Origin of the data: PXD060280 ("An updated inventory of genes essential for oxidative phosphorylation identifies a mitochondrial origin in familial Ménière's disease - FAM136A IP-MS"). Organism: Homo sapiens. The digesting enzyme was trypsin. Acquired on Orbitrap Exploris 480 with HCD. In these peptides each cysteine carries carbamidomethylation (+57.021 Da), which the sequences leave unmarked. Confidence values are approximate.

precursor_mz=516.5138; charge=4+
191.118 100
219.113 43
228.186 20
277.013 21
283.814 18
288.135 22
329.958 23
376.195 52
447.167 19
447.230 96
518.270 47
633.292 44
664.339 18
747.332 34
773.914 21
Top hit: AFAETHIKGFTLNDAANSR - 90%
PTMs: none; Elemental formula: C90H139N27O29; Calculated mass: 2062.0232 Da; Intensity explained: 72%; Cleavages seen: 6 of 18; Source protein: Leucine-rich PPR motif-containing protein, mitochondrial (LRPPRC, P42704); Residues the ladder does not order: A1-F2, A3-L12, N17-R19
Peak labels:
191.118 a(2)
447.230 y(4)
376.195 y(3)
518.270 y(5)
633.292 y(6)
219.113 b(2)
747.332 y(7)